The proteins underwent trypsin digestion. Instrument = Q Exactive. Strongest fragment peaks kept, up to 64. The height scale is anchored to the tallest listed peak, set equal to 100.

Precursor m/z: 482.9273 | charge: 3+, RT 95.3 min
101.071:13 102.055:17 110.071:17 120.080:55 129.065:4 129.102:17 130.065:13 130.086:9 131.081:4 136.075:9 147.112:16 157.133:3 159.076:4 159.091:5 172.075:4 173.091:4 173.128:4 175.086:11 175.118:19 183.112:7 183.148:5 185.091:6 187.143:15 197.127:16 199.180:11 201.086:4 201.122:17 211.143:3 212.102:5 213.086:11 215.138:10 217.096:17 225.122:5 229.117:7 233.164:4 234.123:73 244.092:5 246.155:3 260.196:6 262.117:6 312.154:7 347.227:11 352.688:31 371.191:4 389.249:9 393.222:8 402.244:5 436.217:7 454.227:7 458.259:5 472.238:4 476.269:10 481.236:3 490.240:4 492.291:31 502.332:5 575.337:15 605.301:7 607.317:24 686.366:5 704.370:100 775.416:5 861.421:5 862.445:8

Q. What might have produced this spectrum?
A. EIQTLSAEVESLK
Estimated probability: 0.99

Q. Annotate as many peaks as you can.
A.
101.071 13 imm. Q
102.055 17 a1+
110.071 17 ?
120.080 55 ?
129.065 4 ?
129.102 17 y1-H2O+
130.065 13 ?
130.086 9 y1-NH3+
131.081 4 ?
136.075 9 ?
147.112 16 y1+
157.133 3 ?
159.076 4 ?
159.091 5 ?
172.075 4 ?
173.091 4 ?
173.128 4 ?
175.086 11 ?
175.118 19 ?
183.112 7 ?
183.148 5 ?
185.091 6 ?
187.143 15 ?
197.127 16 ?
199.180 11 ?
201.086 4 ?
201.122 17 ?
211.143 3 ?
212.102 5 ?
213.086 11 ?
215.138 10 a2+
217.096 17 ?
225.122 5 b2-H2O+
229.117 7 ?
233.164 4 ?
234.123 73 ?
244.092 5 ?
246.155 3 ?
260.196 6 y2+
262.117 6 ?
312.154 7 ?
347.227 11 y3+
352.688 31 ?
371.191 4 b3+
389.249 9 ?
393.222 8 ?
402.244 5 ?
436.217 7 ?
454.227 7 b4-H2O+
458.259 5 y4-H2O+
472.238 4 b4+
476.269 10 y4+
481.236 3 ?
490.240 4 ?
492.291 31 ?
502.332 5 ?
575.337 15 y5+
605.301 7 ?
607.317 24 ?
686.366 5 y6-H2O+
704.370 100 ?
775.416 5 y7+
861.421 5 ?
862.445 8 y8+

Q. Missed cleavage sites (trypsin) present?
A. None were missed.

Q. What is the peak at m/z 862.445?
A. The ion observed at m/z 862.445 is y8+. It represents the last 8 residues (SAEVESLK), charge 1+.